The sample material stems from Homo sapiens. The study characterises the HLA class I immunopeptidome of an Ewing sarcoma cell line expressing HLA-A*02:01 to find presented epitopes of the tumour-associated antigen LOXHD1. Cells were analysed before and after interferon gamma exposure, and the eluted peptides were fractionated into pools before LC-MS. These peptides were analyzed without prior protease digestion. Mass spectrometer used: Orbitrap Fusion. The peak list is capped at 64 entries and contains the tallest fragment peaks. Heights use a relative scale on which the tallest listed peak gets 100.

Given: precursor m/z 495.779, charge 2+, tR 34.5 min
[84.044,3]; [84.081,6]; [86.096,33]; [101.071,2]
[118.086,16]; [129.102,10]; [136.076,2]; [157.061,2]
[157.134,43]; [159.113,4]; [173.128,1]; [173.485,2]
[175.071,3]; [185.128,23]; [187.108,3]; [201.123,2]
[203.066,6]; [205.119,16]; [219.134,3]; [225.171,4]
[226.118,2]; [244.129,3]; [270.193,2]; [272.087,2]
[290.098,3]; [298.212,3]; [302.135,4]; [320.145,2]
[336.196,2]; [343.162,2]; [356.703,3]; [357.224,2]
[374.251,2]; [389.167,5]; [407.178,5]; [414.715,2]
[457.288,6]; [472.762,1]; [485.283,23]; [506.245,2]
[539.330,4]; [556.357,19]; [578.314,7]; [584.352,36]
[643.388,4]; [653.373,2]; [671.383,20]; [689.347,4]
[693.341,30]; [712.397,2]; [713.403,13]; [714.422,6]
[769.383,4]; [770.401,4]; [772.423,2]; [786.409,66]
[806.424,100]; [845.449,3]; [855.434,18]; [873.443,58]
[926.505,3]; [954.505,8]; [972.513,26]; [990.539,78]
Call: AIIDKSGSTV
Assignment confidence: 0.98
Could also be: none in contention
Formula: C42H75N11O16
Calculated mass: 989.5393 Da
Intensity explained: 34%
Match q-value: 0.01
Observed mass: 989.543 Da
Peak assignments:
| m/z | ion |
|---|---|
| 84.081 | immonium K-17 |
| 86.096 | immonium L/I |
| 118.086 | y1 |
| 157.134 | a2 |
| 185.128 | b2 |
| 201.123 | y2-18 |
| 219.134 | y2 |
| 298.212 | b3 |
| 578.314 | y6 |
| 693.341 | y7 |
| 772.423 | b8 |
| 806.424 | y8 |
Likely co-fragmented peptide: RLSQVSDSV, 2+, precursor 495.76. Ions: y2 205.119, b2 270.193, y3 320.145, b3 357.224, y4 407.178, b4 485.283, y5 506.245, b5 584.352, b6 671.383, b7 786.409, b8 873.443